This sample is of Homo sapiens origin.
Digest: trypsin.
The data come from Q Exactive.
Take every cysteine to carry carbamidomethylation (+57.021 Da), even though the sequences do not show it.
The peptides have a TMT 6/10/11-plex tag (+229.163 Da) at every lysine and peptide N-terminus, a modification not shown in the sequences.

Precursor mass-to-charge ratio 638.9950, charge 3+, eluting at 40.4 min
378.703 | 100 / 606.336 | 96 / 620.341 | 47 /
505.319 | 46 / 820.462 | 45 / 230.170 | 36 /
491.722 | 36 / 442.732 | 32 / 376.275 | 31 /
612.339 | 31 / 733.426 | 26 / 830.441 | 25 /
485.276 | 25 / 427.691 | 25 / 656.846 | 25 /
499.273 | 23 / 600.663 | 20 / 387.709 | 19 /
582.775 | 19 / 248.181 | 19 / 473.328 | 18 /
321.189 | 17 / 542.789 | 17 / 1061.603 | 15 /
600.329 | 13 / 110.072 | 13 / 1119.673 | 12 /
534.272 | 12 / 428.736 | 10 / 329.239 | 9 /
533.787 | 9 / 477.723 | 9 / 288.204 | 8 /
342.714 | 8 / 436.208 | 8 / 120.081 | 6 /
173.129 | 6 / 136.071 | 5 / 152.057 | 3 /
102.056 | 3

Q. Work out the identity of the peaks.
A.
y1 +K: 376.28
y2 +E: 505.32
y3 +D: 620.34
y4 +L: 733.43
y5 +S: 820.46
y7 +QL: 1061.60
b4²⁺: 427.69
b5²⁺ +Q: 491.72
b3-H3PO4²⁺: 321.19
b4-H3PO4²⁺: 378.70
b5-H3PO4²⁺: 442.73
b6-H3PO4²⁺: 499.27
b7-H3PO4²⁺: 542.79
b7-H2O²⁺: 582.78
b9-H3PO4²⁺: 656.85
precursor-H3PO4³⁺: 606.34
imm. E: 102.06
whole tag: 230.17

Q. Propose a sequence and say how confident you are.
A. RWS[Phospho]DQLSLDEK
Assignment confidence: 99%
Other contenders: -

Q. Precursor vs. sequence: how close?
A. Theory gives m/z 638.9957; the error is then -1.2 ppm.